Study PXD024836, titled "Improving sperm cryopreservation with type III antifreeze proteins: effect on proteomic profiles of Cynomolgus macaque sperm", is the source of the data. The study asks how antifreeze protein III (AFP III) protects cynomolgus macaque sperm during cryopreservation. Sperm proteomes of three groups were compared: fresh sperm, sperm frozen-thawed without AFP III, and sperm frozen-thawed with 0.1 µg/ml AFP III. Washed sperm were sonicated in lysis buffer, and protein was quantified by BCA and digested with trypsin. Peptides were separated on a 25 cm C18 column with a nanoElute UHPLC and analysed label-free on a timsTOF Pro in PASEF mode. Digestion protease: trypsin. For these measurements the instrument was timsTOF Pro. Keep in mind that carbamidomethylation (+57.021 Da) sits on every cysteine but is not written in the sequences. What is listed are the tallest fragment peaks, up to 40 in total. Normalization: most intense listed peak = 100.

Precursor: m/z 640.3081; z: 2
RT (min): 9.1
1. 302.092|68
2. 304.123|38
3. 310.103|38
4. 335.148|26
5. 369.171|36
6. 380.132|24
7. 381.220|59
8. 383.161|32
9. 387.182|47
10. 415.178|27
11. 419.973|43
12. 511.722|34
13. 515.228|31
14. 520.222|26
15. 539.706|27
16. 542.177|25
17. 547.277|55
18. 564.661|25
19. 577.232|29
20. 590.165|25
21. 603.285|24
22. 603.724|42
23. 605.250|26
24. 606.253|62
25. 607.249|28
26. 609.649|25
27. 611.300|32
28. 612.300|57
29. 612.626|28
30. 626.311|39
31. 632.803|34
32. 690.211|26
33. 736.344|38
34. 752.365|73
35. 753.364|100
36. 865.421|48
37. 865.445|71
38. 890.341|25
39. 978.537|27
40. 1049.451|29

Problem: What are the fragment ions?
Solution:
381.22: y3
752.37: y6
865.45: y7
978.54: y8
547.28: y9^2
302.09: b3
415.18: b4
603.29: y10-NH3^2
387.18: a4

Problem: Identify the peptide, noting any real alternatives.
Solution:
1. GEDLLQENPHK	99%

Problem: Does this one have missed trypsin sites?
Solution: No missed sites.

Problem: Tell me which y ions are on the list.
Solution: y3, y6, y7, y8 and y9.